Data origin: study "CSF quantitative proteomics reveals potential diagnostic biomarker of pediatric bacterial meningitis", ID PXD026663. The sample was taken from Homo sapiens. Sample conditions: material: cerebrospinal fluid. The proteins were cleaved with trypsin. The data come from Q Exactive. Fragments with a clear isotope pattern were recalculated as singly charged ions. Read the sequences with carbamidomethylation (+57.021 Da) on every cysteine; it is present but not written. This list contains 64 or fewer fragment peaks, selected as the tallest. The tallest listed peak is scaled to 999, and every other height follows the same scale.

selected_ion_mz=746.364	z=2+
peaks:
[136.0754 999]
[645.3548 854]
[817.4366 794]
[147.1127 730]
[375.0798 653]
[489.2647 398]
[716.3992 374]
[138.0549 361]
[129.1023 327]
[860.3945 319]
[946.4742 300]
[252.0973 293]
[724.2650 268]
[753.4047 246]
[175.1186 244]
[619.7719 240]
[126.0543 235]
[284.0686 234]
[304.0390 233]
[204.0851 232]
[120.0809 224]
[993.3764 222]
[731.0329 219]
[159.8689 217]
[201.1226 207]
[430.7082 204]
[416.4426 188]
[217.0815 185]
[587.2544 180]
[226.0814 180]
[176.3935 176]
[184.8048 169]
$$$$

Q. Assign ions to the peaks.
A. 129.1023 -> y1-H2O; 147.1127 -> y1; 201.1226 -> b2; 489.2647 -> y4; 645.3548 -> y6; 716.3992 -> y7; 817.4366 -> y8; 946.4742 -> y9

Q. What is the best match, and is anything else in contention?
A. LSSEEETAGVENVK
Confidence in the match: confident

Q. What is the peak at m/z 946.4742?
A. The ion observed at m/z 946.4742 is y9. It represents the last 9 residues (ETAGVENVK), charge 1+.

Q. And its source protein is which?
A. Receptor-type tyrosine-protein phosphatase N2 (PTPRN2, Q92932), residues 435 to 448.